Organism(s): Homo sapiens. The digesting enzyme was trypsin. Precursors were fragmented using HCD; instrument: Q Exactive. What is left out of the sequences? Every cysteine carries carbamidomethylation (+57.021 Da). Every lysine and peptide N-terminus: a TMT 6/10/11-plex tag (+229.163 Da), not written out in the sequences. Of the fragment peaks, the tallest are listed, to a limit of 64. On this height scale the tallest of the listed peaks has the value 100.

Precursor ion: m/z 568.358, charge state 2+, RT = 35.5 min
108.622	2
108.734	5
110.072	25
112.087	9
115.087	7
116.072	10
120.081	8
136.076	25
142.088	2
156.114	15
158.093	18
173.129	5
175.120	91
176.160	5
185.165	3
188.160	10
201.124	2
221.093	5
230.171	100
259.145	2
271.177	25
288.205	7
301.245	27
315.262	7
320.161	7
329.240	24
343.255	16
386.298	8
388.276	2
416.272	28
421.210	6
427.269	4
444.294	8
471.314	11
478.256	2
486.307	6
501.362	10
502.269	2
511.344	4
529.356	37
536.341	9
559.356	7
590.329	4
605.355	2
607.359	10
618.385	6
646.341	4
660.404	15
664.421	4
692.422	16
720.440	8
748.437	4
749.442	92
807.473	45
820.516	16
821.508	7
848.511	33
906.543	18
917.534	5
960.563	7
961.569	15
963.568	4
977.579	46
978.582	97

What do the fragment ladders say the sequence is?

The precursor appears at m/z 568.358 with charge 2+; its neutral mass is 1134.701 Da.

Start at 19.018 (water plus a proton) and follow the y series from the C-terminus:
y1 175.120: +156.102 = R
y2 288.205: +113.085 = L/I
y? 444.294: +156.089 = maybe R, or G + V; order not shown
y? 607.359: +163.065 = Y
y? 720.440: +113.081 = L/I
y? 807.473: +87.033 = S
From the last y ion up to MH+: 328.24 = V with the terminal +229.16

The b series goes from the N-terminus, and its starting value is a proton (1.007):
b1 329.240: +328.233 = V with the terminal +229.16
b2 416.272: +87.032 = S
b3 529.356: +113.084 = L/I
b4 692.422: +163.066 = Y
b5 749.442: +57.020 = G
b6 848.511: +99.069 = V
End of the b ladder to MH+ - H2O: 269.19 = maybe L/I + R; order not shown

The spectrum is assigned to VSIYGVIR, calculated mass 1134.696 Da. The steps do not tell L from I, so the letters chosen there are not shown by the ladders.

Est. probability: 99%
Peaks accounted for: 230.171 (cleaved tag) | 749.442 (b5) | 175.120 (y1) | 807.473 (y7) | 529.356 (b3) | 848.511 (b6) | 416.272 (b2) | 301.245 (a1) | 271.177 (y2-NH3) | 136.076 (imm Y) | 329.240 (b1) | 158.093 (y1-NH3) | 820.516 (a6) | 692.422 (b4) | 501.362 (a3) | 607.359 (y5) | 112.087 (imm R-NH3) | 720.440 (y6) | 444.294 (y4) | 320.161 (internal-YGV) | 559.356 (precursor-H2O^2) | 288.205 (y2) | 421.210 (internal-SIYG) | 173.129 (internal-SI-CO) | 221.093 (internal-YG) | 511.344 (b3-H2O) | 590.329 (y5-NH3) | 664.421 (a4) | 427.269 (y4-NH3) | 388.276 (a2) | 201.124 (internal-SI)